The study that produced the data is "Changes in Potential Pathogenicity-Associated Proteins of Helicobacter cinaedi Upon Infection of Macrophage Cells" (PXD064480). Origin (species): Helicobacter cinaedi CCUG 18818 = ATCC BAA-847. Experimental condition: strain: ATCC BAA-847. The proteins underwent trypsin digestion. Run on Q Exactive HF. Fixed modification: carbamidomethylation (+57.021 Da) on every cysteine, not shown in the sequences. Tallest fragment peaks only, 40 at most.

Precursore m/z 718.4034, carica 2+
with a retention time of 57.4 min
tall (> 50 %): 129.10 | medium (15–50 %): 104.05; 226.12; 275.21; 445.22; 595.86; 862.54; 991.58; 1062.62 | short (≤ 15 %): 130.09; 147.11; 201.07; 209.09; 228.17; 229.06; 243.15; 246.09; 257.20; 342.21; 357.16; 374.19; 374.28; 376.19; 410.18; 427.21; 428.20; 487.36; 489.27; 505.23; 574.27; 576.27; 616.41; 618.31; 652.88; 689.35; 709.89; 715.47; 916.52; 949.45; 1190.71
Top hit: MNKAEFVELVKK [99%]
Mods: none
Elemental formula: C65H110N16O18S
Mass error: +1.2 ppm
Bond coverage: 11 of 11
Protein's organism: Helicobacter cinaedi
Neutral mass: 1434.792 Da
Residues whose order the peaks leave open: none
Matched peaks: 104.05 is imm M, 129.10 is y(1)-H2O, 130.09 is y(1)-NH3, 147.11 is y(1), 228.17 is internal-VK, 229.06 is b(2)-NH3, 243.15 is internal-NK, 246.09 is b(2), 257.20 is y(2)-H2O, 275.21 is y(2), 357.16 is b(3)-NH3, 374.19 is b(3), 374.28 is y(3), 376.19 is internal-EFV, 427.21 is b(4)-H2O, 428.20 is b(4)-NH3, 445.22 is b(4), 487.36 is y(4), 489.27 is internal-FVEL, 505.23 is internal-EFVE, 574.27 is b(5), 595.86 is y(10)++, 616.41 is y(5), 652.88 is y(11)++, 709.89 is precursor-NH3++, 715.47 is y(6), 862.54 is y(7), 949.45 is b(8), 991.58 is y(8), 1062.62 is y(9), 1190.71 is y(10)